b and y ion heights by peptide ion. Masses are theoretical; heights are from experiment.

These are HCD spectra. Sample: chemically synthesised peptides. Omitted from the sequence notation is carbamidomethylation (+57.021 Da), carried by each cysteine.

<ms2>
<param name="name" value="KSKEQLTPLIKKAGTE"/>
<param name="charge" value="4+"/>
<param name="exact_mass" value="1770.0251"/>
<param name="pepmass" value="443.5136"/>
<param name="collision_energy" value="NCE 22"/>
<mz_array>148.060 216.134 317.182 357.711 373.724 408.235 456.761 478.792 505.262 513.303 529.316 541.998 548.317 569.845 585.858 633.357 649.888 714.409 714.414 746.441 815.462</mz_array>
<intensity_array>176 17 102 21 56 110 75 86 93 217 123 75 999 36 82 172 20 50 50 56 27</intensity_array>
<assignment>"y1" "b2" "y6++" "b6++" "y7++" "b7++" "b8++" "y9++" "y5" "b9++" "y10++" "b15+++" "y15+++" "b10++" "y11++" "y6" "y12++" "y13++" "b6" "y7" "b7"</assignment>
</ms2>

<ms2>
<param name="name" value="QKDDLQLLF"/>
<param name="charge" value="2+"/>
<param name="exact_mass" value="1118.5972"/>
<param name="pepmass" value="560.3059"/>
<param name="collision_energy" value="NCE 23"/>
<mz_array>166.086 279.170 364.682 392.254 421.224 477.766 520.313 600.299 728.357 841.441 954.525</mz_array>
<intensity_array>392 461 73 66 999 782 40 54 241 989 272</intensity_array>
<assignment>"y1" "y2" "b6++" "y3" "b7++" "b8++" "y4" "b5" "b6" "b7" "b8"</assignment>
</ms2>

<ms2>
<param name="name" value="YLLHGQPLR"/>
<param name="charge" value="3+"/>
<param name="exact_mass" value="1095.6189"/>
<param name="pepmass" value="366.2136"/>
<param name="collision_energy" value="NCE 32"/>
<mz_array>175.119 288.203 354.201 385.256 410.743 461.761 467.285 513.314 570.336 707.395</mz_array>
<intensity_array>999 172 569 219 79 19 29 71 625 175</intensity_array>
<assignment>"y1" "y2" "y6++" "y3" "y7++" "b8++" "y8++" "y4" "y5" "y6"</assignment>
</ms2>

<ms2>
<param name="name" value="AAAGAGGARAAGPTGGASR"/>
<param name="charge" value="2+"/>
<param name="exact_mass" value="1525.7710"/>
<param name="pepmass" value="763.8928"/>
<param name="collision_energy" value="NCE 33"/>
<mz_array>143.081 175.119 262.151 271.140 342.177 447.231 597.802 645.331 657.337 683.358 702.353 728.374 773.390 825.433 844.427 882.454 1080.554 1137.576 1194.597 1265.635 1352.667</mz_array>
<intensity_array>393 999 214 437 305 264 284 212 308 504 901 326 853 266 986 336 312 263 319 411 717</intensity_array>
<assignment>"b2" "y1" "y2" "b4" "b5" "y5" "b16++" "y7" "y16++" "b9" "y8" "y18++" "y9" "b11" "y10" "b12" "b14" "b15" "b16" "b17" "b18"</assignment>
</ms2>

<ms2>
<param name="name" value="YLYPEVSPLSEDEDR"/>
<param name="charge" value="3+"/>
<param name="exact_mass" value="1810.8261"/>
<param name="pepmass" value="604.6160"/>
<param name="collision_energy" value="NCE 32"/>
<mz_array>175.119 277.155 290.146 419.188 534.215 686.815 750.290 768.347 863.374 960.427 1047.459 1146.527 1275.570</mz_array>
<intensity_array>551 988 215 210 200 520 999 366 414 166 146 371 161</intensity_array>
<assignment>"y1" "b2" "y2" "y3" "y4" "y12++" "y6" "y13++" "y7" "y8" "y9" "y10" "y11"</assignment>
</ms2>

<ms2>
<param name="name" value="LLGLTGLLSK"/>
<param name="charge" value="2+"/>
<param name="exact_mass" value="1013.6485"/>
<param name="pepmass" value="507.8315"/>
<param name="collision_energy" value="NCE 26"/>
<mz_array>147.113 227.175 234.145 284.197 309.695 347.229 366.237 397.281 451.289 460.313 498.329 517.334 555.350 618.382 668.434 731.466 781.518 788.488 901.572</mz_array>
<intensity_array>6 262 22 97 1 22 3 16 39 6 8 55 21 182 7 45 2 999 118</intensity_array>
<assignment>"y1" "b2" "y2" "b3" "y6++" "y3" "y7++" "b4" "y9++" "y4" "b5" "y5" "b6" "y6" "b7" "y7" "b8" "y8" "y9"</assignment>
</ms2>

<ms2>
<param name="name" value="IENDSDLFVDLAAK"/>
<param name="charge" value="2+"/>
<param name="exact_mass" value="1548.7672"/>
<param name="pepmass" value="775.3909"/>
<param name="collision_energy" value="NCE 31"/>
<mz_array>147.113 218.150 243.134 289.187 357.177 402.271 472.204 517.298 616.366 674.263 763.435 876.519 991.546 1078.578 1193.605 1307.648 1436.690</mz_array>
<intensity_array>468 259 999 212 169 324 114 481 529 94 936 357 375 578 458 907 225</intensity_array>
<assignment>"y1" "y2" "b2" "y3" "b3" "y4" "b4" "y5" "y6" "b6" "y7" "y8" "y9" "y10" "y11" "y12" "y13"</assignment>
</ms2>

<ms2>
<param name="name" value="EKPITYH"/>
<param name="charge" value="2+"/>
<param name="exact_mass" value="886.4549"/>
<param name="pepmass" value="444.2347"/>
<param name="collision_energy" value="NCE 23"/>
<mz_array>156.077 258.145 315.666 319.140 379.713 420.188 533.272 630.325</mz_array>
<intensity_array>197 33 249 124 52 197 46 999</intensity_array>
<assignment>"y1" "b2" "y5++" "y2" "y6++" "y3" "y4" "y5"</assignment>
</ms2>

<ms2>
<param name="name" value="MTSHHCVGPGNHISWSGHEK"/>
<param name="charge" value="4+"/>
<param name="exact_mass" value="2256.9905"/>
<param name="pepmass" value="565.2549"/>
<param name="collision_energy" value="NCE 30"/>
<mz_array>147.113 233.095 276.155 377.642 427.176 439.185 450.218 455.687 457.186 469.225 470.236 472.235 476.880 505.891 540.765 557.268 589.745 601.278 646.964 658.275 674.823 675.975 703.334 704.636 709.657 743.347 752.868 830.379 832.884 853.344 901.413 910.366 923.399 943.463 1178.483</mz_array>
<intensity_array>70 143 36 138 42 326 25 104 24 29 87 20 72 39 28 194 306 105 186 427 306 530 516 34 999 198 163 977 162 32 229 40 31 182 33</intensity_array>
<assignment>"y1" "b2" "y2" "b6++" "b7++" "b12+++" "y12+++" "b8++" "b4" "y13+++" "y4" "y8++" "b13+++" "b14+++" "y9++" "y5" "b11++" "y16+++" "y17+++" "b12++" "y12++" "y18+++" "y13++" "b19+++" "y19+++" "y6" "y14++" "y7" "y15++" "b7" "y16++" "b8" "b17++" "y8" "b11"</assignment>
</ms2>

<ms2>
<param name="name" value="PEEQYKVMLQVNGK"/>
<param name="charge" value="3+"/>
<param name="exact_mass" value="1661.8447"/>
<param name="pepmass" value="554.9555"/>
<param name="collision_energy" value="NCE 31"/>
<mz_array>147.113 204.134 227.103 318.177 356.145 437.719 484.204 545.304 623.810 647.267 658.388 718.882 775.362 783.403 789.429 888.497</mz_array>
<intensity_array>813 416 720 171 367 172 447 388 182 494 999 447 616 959 986 552</intensity_array>
<assignment>"y1" "y2" "b2" "y3" "b3" "b7++" "b4" "y5" "b10++" "b5" "y6" "y12++" "b6" "y13++" "y7" "y8"</assignment>
</ms2>